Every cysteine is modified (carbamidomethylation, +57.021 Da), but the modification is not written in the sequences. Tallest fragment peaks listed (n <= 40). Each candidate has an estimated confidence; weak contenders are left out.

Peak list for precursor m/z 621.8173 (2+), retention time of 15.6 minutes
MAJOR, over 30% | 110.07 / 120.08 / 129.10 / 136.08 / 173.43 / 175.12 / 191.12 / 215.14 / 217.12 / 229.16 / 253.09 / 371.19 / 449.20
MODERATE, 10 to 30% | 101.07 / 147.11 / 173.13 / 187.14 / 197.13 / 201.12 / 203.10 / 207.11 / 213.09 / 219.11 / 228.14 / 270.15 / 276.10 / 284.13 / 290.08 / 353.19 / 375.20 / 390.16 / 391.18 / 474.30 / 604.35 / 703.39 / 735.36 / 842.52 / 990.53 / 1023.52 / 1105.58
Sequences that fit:
1) HDSSIGFGAPVR (90%)
Modified residues: none
Calculated mass: 1241.6153 Da
Precursor mass error: +3.8 ppm
Matched intensity: 26%
Bonds covered: 4 of 11
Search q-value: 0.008
Identified fragments: 175.12 y1, 703.39 y7, 990.53 y10, 1105.58 y11, 253.09 b2, 375.20 int IGFG, 110.07 immonium H, 120.08 immonium F

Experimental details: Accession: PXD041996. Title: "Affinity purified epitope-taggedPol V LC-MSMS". organism=Arabidopsis thaliana. Conditions of this sample: strain: T87 cell line; material: cultured cells; genotype: stably expressing 3xFLAG-10xHis-NRPE1 and GFP; extract: anti-FLAG affinity purified Pol V complex; medium: JPL3 medium. Proteins were cut into peptides with trypsin. Fragmentation by HCD; spectra measured on Q Exactive.